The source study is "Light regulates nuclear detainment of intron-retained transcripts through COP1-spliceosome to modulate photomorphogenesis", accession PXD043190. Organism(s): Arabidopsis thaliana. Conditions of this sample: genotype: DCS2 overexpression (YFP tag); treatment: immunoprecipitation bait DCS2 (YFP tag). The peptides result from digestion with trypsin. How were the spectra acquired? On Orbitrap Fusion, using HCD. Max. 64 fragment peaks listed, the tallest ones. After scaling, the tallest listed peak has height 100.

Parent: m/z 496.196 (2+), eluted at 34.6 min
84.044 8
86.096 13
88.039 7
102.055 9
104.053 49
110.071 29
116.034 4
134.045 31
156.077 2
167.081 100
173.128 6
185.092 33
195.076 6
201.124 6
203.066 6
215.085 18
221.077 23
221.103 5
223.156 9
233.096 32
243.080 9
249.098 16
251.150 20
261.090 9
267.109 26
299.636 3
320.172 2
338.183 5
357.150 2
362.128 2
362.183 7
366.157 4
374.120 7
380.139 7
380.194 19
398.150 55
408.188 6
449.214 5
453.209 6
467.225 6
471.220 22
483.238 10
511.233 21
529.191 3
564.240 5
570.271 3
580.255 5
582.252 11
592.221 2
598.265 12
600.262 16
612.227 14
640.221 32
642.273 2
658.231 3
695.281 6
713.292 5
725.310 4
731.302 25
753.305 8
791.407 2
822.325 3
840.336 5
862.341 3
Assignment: EMMEHLSD (confidence 99%)
Modifications: none; Calculated monoisotopic mass: 990.3787 Da; Bond coverage: 7 of 7; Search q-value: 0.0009; Protein: DEAD-box ATP-dependent RNA helicase 35 (RH35, Q9LU46); Location: 80-87; Organism: Arabidopsis thaliana
Identified fragments:
134.045  y1
221.077  y2
471.220  y4
600.262  y5
731.302  y6
366.157  y6++
862.341  y7
261.090  b2
658.231  b5
116.034  y1-H2O
203.066  y2-H2O
453.209  y4-H2O
582.252  y5-H2O
713.292  y6-H2O
357.150  y6-H2O++
243.080  b2-H2O
374.120  b3-H2O
640.221  b5-H2O
753.305  b6-H2O
840.336  b7-H2O
102.055  a1
233.096  a2
173.128  int. LS-CO
201.124  int. LS
223.156  int. HL-CO
249.098  int. EH-H2O
251.150  int. HL
267.109  int. EH
320.172  int. HLS-H2O
338.183  int. HLS
362.183  int. EHL-H2O
380.139  int. MEH-H2O
380.194  int. EHL
398.150  int. MEH
467.225  int. EHLS
511.233  int. MEHL
529.191  int. MMEH
84.044  Imm-E-H2O
86.096  Imm-L/I
88.039  Imm-D
104.053  Imm-M
110.071  Imm-H